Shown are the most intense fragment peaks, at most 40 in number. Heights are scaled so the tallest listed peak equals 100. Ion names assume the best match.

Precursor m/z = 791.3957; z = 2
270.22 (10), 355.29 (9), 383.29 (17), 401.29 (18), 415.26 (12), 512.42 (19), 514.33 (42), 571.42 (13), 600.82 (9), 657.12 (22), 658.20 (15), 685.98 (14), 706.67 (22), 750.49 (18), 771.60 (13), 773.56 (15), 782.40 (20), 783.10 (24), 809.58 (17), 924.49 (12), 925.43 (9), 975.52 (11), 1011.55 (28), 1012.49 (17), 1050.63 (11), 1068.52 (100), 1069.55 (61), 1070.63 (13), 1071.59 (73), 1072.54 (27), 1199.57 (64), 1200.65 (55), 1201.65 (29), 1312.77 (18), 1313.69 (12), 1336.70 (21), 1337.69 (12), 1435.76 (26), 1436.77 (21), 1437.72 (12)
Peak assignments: 270.22: b3; 355.29: a4; 383.29: b4; 514.33: b5; 571.42: b6; 657.12: y12 2+; 706.67: y13 2+; 773.56: b8; 782.40: precursor-H2O 2+; 809.58: y7; 924.49: y8; 925.43: y8 iso1; 975.52: b10; 1011.55: y9; 1012.49: y9 iso1; 1050.63: y10-H2O; 1068.52: y10; 1069.55: y10 iso1; 1199.57: y11; 1200.65: y11 iso1; 1312.77: y12; 1313.69: y12 iso1; 1336.70: b13; 1337.69: b13 iso1; 1435.76: b14; 1436.77: b14 iso1
Candidates, best first:
  VAVIMGSDSDFDVVK - 99%
Elemental formula: C69H112N16O24S
Theoretical neutral mass: 1580.7756 Da
Mass error: +0.8 ppm
Share of listed intensity explained: 69%
Backbone bonds with an ion: 10 of 14
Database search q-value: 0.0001
Protein: N5-carboxyaminoimidazole ribonucleotide mutase (purE, A0A0U3EGU2)
Protein positions: 4-18
Species: Eubacterium limosum
Measured neutral mass: 1580.777 Da
Residues whose order the peaks leave open: V1-A2, S9-D10, F11-V13

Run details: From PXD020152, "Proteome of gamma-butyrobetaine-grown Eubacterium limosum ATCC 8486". The sample under study is from Eubacterium limosum. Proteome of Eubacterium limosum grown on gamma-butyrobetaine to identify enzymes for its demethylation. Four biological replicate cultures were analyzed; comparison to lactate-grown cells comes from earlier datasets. The protein sample was treated with trypsin for digestion. The spectra were recorded on Orbitrap Fusion. Low-resolution MS/MS; allow 0.5 m/z on fragment masses.